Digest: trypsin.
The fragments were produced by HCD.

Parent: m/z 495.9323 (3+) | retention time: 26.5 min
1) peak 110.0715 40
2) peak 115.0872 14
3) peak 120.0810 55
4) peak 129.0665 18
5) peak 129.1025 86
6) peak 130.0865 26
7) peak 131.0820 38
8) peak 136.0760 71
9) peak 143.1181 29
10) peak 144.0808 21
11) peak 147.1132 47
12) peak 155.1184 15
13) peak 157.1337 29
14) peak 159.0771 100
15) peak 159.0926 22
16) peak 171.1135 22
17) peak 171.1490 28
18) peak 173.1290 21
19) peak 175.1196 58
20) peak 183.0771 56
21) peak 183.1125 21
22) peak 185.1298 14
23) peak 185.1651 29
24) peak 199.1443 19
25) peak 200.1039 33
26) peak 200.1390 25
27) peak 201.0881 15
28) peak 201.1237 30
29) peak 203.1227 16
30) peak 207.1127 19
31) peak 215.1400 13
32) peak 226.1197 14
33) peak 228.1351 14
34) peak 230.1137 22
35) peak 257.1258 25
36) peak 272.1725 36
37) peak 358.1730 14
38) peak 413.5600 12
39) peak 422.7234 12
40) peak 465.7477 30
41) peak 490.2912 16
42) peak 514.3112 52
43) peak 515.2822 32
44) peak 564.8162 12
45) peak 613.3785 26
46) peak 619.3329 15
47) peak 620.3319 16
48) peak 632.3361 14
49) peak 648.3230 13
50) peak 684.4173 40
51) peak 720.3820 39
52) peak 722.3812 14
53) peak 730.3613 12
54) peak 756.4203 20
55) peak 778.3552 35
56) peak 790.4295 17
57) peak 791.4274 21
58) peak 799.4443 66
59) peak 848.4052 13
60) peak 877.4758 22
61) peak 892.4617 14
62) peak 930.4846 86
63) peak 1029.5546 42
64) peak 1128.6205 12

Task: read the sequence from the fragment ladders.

The 3+ precursor at m/z 495.9323 corresponds to a neutral mass of 1484.775 Da.

y series, reading in from the C-terminus, initial value water plus a proton (19.018):
y1 175.1196: +156.1018 = R
y2 272.1725: +97.0529 = P
y4 514.3112: +242.1387 = possibly E + L/I, or K + N (order not shown)
y5 613.3785: +99.0673 = V
y6 684.4173: +71.0388 = A
y7 799.4443: +115.0270 = D
y8 930.4846: +131.0403 = M
y9 1029.5546: +99.0700 = V
y10 1128.6205: +99.0659 = V
From the last y ion to the whole peptide (MH+): 357.16 = unidentified residues

b-ion ladder, read starting at the N-terminus, from a single proton (1.007):
b2 159.0771: +158.0698 = possibly A + S, or G + T (order not shown)
b3 230.1137: +71.0366 = A
b4 358.1730: +128.0593 = Q

That gives [158.0698 Da]AQVVMDAV[242.1387 Da]PR; these steps do not settle the rest.

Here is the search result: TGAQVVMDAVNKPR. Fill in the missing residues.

158.0698 = TG (calculated 158.069)
242.1387 = NK (calculated 242.138)
Total: 1484.777 Da calculated, 1484.775 Da from the precursor.

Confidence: 99%
Explained peaks: {"y1 +R": 175.1196, "y2 +P": 272.1725, "y4 +NK": 514.3112, "y5 +V": 613.3785, "y6 +A": 684.4173, "y7 +D": 799.4443, "y8 +M": 930.4846, "y8 2+": 465.7477, "y9 +V": 1029.5546, "y9 2+": 515.2822, "y10 +V": 1128.6205, "y10 2+": 564.8162, "b2 +TG": 159.0771, "b3 +A": 230.1137, "b4 +Q": 358.1730, "y11-NH3 2+": 620.3319, "a2": 131.0820, "internal GAQ": 257.1258}